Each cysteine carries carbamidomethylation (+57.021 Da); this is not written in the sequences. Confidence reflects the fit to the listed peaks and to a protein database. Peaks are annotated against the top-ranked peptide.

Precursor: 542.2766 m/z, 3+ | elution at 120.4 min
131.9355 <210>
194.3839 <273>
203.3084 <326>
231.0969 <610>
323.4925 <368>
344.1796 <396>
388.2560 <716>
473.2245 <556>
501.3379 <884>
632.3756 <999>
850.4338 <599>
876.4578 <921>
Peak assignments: 231.10: b2; 344.18: b3; 388.26: y4; 473.22: b4; 501.34: y5; 632.38: y6; 876.46: y8
Match: TEIEYLDEMIAGIK, 99%
Theoretical neutral mass: 1623.8066 Da
Precursor mass error: +0.9 ppm
Matched intensity: 74%
Backbone bonds with an ion: 7 of 13
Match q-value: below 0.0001
From protein: Methionine--tRNA ligase (metG, P67578)
Protein positions: 67-80
Measured neutral mass: 1623.808 Da

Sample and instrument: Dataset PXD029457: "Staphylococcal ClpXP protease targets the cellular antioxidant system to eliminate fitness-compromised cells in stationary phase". The biological source of the sample is Staphylococcus aureus. Proteolysis was carried out with trypsin. MS instrument: Orbitrap Fusion Lumos.